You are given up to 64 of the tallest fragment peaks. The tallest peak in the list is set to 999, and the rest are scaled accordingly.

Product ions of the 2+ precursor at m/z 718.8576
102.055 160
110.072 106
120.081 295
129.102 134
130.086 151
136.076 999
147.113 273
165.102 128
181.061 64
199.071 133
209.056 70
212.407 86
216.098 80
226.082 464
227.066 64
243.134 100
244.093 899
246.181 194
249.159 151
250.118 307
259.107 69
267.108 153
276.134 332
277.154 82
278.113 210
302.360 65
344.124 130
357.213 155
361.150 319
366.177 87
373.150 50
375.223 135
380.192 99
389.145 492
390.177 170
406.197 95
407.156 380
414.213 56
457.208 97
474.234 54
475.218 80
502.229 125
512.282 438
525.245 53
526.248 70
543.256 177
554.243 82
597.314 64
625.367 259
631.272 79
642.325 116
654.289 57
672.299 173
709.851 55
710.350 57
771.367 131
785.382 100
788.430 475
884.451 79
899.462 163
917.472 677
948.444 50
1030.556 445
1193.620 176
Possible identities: {"ENYLEYLHEVK": 0.99}
Modified residues: none
Calculated monoisotopic mass: 1435.6983 Da
Mass error: +1.6 ppm
Residues whose order the peaks leave open: E1-N2
Fragment ions:
* 102.055 = a1+
* 110.072 = immonium H
* 129.102 = y1-H2O+
* 130.086 = y1-NH3+
* 136.076 = immonium Y
* 147.113 = y1+
* 216.098 = a2+
* 226.082 = b2-H2O+
* 227.066 = b2-NH3+
* 243.134 = LE internal
* 244.093 = b2+
* 246.181 = y2+
* 249.159 = YL-CO internal
* 250.118 = NY-CO internal
* 267.108 = HE internal
* 277.154 = YL internal
* 278.113 = NY internal
* 357.213 = y3-H2O+
* 366.177 = HEV internal
* 375.223 = y3+
* 380.192 = LHE internal
* 389.145 = b3-H2O+
* 406.197 = YLE internal
* 407.156 = b3+
* 414.213 = YLH internal
* 502.229 = b4-H2O+
* 512.282 = y4+
* 543.256 = EYLH internal
* 597.314 = y9++
* 625.367 = y5+
* 631.272 = b5-H2O+
* 709.851 = precursor-H2O++
* 710.350 = precursor-NH3++
* 788.430 = y6+
* 899.462 = y7-H2O+
* 917.472 = y7+
* 1030.556 = y8+
* 1193.620 = y9+

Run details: The sample analysed here came from Legionella pneumophila. Peptides were produced with trypsin as the protease. Spectra from Q Exactive, fragmentation method HCD.